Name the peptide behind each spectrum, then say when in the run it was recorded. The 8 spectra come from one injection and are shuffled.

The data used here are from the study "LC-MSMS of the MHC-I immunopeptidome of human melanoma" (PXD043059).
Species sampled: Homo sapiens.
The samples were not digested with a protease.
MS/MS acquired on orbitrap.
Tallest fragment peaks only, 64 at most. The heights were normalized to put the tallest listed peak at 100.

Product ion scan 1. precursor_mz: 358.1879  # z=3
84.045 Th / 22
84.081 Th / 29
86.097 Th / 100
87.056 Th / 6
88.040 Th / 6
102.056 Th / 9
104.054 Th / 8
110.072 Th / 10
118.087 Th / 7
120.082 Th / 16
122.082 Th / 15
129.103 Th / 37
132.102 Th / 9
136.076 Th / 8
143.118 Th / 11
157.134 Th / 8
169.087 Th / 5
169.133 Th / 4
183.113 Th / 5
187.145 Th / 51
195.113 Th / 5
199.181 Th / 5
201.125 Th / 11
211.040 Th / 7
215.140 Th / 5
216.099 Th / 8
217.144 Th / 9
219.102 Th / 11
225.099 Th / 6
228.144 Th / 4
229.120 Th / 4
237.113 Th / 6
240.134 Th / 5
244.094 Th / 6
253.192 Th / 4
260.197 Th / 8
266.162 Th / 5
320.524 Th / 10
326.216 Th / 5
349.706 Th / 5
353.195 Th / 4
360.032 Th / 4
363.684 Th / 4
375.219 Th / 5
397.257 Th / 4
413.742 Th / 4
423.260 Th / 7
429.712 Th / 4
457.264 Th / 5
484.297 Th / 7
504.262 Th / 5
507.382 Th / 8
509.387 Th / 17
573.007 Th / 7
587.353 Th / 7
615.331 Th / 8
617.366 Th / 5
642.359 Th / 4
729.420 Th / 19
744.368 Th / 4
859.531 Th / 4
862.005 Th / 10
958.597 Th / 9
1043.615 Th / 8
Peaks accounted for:
84.045	imm E-18
84.081	imm K-17
86.097	imm L/I
87.056	imm N
102.056	imm E
104.054	imm M
110.072	imm H
132.102	y1
187.145	a2
215.140	b2
260.197	y2
353.195	SHK internal
363.684	y6-18^2
397.257	y3
429.712	y7^2
615.331	y5
744.368	y6
Peptide call: TLNEMSHKL, 0.99
Retention time: 42.1 min

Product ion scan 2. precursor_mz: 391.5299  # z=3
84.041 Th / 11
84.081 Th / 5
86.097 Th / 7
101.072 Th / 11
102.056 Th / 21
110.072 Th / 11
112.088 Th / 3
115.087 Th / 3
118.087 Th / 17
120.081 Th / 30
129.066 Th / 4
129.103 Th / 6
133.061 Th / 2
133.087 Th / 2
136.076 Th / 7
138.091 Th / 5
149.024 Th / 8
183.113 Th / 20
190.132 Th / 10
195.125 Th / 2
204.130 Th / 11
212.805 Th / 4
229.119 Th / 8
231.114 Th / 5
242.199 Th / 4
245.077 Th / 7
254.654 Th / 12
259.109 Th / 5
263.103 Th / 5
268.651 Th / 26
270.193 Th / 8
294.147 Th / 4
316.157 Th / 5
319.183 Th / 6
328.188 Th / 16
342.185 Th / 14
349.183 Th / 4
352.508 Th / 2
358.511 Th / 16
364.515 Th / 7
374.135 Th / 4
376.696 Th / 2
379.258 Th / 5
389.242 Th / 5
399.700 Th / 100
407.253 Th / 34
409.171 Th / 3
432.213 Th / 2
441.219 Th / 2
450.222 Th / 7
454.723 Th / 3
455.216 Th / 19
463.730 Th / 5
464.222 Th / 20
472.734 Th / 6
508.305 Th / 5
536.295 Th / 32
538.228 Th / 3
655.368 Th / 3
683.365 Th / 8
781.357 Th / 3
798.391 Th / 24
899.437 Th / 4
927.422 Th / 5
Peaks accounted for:
86.097	imm L/I
101.072	imm Q
102.056	imm E
110.072	imm H
112.088	imm R-17
118.087	y1
120.081	imm F
195.125	b3-18^2
204.130	b3^2
229.119	y2-17
242.199	a2
245.077	DE internal
263.103	FD internal
268.651	b4^2
270.193	b2
342.185	b5^2
379.258	a3
389.242	b3-18
399.700	b6^2
407.253	b3
455.216	b7-18^2
464.222	b7^2
536.295	b4
655.368	a5
683.365	b5
781.357	b6-17
798.391	b6
Peptide call: RLHEFDEQV, 0.99
Retention time: 45.4 min

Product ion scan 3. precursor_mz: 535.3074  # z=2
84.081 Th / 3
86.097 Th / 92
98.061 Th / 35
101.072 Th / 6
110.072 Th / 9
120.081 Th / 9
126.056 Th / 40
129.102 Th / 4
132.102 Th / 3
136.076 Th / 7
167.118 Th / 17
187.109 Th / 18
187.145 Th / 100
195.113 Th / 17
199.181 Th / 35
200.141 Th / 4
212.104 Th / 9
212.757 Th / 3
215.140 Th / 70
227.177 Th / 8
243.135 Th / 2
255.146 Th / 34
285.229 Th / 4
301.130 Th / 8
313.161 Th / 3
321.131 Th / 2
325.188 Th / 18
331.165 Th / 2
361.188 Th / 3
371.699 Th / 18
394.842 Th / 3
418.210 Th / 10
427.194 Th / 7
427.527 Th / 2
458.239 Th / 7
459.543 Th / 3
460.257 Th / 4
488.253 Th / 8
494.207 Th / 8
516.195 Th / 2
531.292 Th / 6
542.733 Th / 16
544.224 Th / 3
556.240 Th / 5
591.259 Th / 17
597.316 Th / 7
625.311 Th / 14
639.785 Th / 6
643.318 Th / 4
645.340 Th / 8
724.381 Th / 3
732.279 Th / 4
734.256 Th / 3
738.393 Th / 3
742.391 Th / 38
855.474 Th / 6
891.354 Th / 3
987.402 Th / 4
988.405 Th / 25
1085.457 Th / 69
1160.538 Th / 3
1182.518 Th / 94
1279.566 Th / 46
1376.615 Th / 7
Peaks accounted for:
86.097	imm L/I
110.072	imm H
136.076	imm Y
187.145	a2
215.140	b2
255.146	y2
325.188	LPN internal
371.699	y6^2
418.210	y3
488.253	PNLY internal
531.292	y4
625.311	PNLYH internal
645.340	y5
742.391	y6
855.474	y7
Peptide call: TLLPNLYHV, 0.99
Retention time: 83.1 min

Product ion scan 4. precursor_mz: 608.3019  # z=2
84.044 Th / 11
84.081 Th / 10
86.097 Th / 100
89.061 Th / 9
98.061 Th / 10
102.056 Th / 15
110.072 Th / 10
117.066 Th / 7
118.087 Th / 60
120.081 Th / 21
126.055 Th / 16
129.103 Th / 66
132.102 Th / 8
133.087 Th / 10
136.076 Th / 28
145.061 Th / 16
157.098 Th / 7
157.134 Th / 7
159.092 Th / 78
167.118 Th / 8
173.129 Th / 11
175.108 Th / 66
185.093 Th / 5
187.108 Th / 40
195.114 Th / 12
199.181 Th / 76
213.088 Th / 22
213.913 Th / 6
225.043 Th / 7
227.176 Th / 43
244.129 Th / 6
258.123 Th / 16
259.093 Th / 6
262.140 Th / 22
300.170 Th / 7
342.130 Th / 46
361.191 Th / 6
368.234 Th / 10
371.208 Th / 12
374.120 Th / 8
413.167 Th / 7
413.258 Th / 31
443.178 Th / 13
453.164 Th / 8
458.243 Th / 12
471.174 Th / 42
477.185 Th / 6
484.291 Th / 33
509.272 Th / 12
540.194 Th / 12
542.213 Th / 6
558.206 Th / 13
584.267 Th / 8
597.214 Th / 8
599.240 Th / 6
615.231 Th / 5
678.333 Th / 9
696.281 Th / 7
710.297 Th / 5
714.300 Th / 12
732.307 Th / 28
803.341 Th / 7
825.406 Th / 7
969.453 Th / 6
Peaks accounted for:
84.044	imm E-18
86.097	imm L/I
102.056	imm E
117.066	SG-28 internal
118.087	y1
145.061	SG internal
157.098	y2-18
159.092	imm W
175.108	y2
185.093	PD-28 internal
199.181	a2
213.088	PD internal
227.176	b2
244.129	y3-18
258.123	WA internal
259.093	EE internal
262.140	y3
300.170	LW internal
342.130	PDE internal
371.208	LWA internal
374.120	DEE internal
413.167	APDE internal
413.258	b3
471.174	PDEE internal
484.291	b4
558.206	PDEES internal
615.231	PDEESG internal
714.300	y7-18
732.307	y7
803.341	y8
Peptide call: ILWAPDEESGV, 0.99
Retention time: 84.5 min

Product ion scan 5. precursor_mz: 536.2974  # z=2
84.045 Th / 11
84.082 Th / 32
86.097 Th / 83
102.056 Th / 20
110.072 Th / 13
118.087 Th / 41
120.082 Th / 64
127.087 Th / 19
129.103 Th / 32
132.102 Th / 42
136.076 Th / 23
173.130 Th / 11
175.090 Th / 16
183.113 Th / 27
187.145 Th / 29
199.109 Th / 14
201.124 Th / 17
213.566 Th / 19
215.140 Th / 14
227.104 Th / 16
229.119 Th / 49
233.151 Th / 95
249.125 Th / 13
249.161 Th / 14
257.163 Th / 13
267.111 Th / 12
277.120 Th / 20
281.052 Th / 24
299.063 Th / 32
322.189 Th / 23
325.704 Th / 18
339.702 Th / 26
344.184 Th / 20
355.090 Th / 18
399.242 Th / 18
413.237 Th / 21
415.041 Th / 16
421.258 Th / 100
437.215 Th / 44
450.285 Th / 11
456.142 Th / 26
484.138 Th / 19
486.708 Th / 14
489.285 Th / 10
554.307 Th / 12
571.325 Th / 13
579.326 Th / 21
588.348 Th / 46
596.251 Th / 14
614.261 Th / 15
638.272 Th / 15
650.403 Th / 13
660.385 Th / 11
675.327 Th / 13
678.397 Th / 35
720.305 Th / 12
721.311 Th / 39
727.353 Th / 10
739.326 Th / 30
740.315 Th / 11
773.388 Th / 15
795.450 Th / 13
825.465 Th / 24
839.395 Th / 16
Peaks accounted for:
84.045	imm E-18
84.082	imm K-17
86.097	imm L/I
102.056	imm E
110.072	imm H
118.087	y1
120.082	imm F
183.113	b2-17
229.119	y2-18
322.189	AIH internal
339.702	b6^2
413.237	b7^2
450.285	b4
579.326	b5
650.403	a6
660.385	b6-18
678.397	b6
825.465	b7
Peptide call: KAIHEVFEV, 0.99
Retention time: 56.5 min

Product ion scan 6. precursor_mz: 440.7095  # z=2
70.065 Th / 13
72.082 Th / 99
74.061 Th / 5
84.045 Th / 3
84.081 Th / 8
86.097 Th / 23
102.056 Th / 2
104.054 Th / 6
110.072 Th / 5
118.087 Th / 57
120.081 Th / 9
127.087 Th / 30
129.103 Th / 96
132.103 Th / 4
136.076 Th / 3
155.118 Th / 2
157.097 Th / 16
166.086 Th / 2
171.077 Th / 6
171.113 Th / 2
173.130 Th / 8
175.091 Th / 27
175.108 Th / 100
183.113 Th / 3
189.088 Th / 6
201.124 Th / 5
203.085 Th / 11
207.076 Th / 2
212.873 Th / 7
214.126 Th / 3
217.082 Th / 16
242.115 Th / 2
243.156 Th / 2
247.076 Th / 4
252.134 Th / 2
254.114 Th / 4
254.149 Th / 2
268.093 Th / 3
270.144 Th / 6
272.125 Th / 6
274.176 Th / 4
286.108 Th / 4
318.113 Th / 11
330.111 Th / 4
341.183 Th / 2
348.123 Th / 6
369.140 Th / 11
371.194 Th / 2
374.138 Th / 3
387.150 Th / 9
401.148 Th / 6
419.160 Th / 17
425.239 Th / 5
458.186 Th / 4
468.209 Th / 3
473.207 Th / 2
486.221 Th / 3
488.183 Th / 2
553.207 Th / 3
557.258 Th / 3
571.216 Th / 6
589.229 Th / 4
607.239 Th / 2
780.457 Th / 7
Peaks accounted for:
72.082	imm V
74.061	imm T
104.054	imm M
118.087	y1
157.097	y2-18
171.077	TS-18 internal
173.130	TV-28 internal
175.091	a2
175.108	y2
183.113	TV-18 internal
189.088	TS internal
201.124	TV internal
203.085	b2
217.082	DT internal
247.076	MD internal
274.176	y3
318.113	b3
330.111	MDT-18 internal
348.123	MDT internal
401.148	b4-18
419.160	b4
488.183	b5-18
589.229	b6-18
607.239	b6
Peptide call: AMDTSTVGV, 0.99
Retention time: 53.6 min

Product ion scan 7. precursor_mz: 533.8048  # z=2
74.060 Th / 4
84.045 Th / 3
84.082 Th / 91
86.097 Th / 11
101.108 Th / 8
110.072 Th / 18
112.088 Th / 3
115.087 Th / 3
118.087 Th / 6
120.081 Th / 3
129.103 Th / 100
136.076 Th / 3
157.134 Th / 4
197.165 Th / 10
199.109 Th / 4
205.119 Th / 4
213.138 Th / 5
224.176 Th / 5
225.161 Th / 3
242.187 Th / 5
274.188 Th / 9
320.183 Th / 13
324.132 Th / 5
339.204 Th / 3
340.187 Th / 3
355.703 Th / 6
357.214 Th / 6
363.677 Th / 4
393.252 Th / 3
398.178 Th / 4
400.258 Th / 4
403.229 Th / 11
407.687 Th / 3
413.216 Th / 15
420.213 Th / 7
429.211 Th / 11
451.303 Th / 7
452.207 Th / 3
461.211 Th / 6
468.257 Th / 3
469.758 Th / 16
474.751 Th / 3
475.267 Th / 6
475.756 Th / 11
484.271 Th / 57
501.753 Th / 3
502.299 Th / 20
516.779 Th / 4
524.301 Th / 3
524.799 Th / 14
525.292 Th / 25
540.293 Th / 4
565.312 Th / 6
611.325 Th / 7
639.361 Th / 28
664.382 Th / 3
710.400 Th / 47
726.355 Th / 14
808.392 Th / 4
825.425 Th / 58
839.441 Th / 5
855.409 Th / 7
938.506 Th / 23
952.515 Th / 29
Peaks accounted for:
84.045	imm E-18
84.082	imm K-17
86.097	imm L/I
101.108	a1
110.072	imm H
112.088	imm R-17
118.087	y1
224.176	b2-18
225.161	b2-17
242.187	b2
274.188	y2
320.183	y5^2
324.132	DAH internal
339.204	b3-18
340.187	b3-17
355.703	y6^2
357.214	b3
403.229	y3
413.216	y7^2
469.758	y8^2
475.267	b8^2
502.299	y4
524.799	parent-18^2
525.292	parent-17^2
565.312	b5
639.361	y5
664.382	b6
710.400	y6
808.392	y7-17
825.425	y7
938.506	y8
Peptide call: KLDAHVERV, 0.99
Retention time: 33.4 min

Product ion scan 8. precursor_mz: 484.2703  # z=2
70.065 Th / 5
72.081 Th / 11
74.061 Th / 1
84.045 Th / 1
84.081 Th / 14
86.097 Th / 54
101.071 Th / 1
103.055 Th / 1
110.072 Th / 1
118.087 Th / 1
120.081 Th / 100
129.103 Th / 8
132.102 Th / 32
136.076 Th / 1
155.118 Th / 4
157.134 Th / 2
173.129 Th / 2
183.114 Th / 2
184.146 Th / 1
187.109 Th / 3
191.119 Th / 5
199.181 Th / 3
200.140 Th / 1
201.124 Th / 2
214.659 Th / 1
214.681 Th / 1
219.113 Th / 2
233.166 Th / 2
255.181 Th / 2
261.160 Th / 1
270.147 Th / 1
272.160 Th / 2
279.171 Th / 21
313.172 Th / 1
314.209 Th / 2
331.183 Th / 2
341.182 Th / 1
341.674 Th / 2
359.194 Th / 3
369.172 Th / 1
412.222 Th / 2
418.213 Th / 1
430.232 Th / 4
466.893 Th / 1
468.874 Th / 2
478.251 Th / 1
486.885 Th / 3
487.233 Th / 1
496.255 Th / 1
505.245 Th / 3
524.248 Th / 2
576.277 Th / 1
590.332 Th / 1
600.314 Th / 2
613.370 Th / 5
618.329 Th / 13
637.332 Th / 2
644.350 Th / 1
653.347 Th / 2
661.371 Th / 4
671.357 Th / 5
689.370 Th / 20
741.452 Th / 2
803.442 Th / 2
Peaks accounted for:
84.081	imm K-17
86.097	imm L/I
120.081	imm F
132.102	y1
173.129	SL-28 internal
183.114	SL-18 internal
191.119	AF-28 internal
201.124	SL internal
219.113	AF internal
261.160	y2-18
272.160	SLA internal
279.171	y2
313.172	b3-18
331.183	b3
359.194	ASSL internal
418.213	b4
487.233	b5-18
505.245	b5
590.332	a6
600.314	b6-18
618.329	b6
661.371	a7
671.357	b7-18
689.370	b7
Peptide call: KMASSLAFL, 0.98
Retention time: 80.1 min